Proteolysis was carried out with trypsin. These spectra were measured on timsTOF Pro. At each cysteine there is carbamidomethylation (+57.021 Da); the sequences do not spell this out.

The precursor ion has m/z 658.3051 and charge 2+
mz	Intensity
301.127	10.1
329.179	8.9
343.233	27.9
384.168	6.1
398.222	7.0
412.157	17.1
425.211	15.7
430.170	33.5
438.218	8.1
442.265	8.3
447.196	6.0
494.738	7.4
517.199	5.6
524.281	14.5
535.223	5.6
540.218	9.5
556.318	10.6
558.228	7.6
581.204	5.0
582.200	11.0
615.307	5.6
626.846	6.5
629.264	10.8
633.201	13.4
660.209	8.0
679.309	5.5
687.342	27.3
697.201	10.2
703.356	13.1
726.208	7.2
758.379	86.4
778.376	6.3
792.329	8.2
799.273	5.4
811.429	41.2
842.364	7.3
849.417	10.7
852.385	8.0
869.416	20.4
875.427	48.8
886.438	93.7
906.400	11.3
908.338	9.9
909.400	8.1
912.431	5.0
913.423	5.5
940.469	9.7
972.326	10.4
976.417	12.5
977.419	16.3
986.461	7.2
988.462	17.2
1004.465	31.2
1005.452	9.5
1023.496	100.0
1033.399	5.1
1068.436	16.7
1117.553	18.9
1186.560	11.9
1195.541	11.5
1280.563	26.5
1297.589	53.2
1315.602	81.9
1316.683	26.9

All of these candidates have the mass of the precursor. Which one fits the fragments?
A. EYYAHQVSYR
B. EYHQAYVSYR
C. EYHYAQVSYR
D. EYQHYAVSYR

EYHQAYVSYR (B). Matched ions (b and y): 5 for A, 11 for B, 7 for C and 7 for D.

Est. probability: 0.99
Peak annotations: 425.211 (y3), 524.281 (y4), 687.342 (y5), 758.379 (y6), 886.438 (y7), 1023.496 (y8), 1186.560 (y9), 430.170 (b3), 558.228 (b4), 629.264 (b5), 792.329 (b6), 869.416 (y7-NH3), 412.157 (b3-H2O), 540.218 (b4-H2O), 1315.602 (prec)
Probably mixed in: AKIEPVVEEM(ox)R [z=2] - 442.265 (b4), 679.309 (y5), 778.376 (y6), 875.427 (y7), 1004.465 (y8), 1117.553 (y9)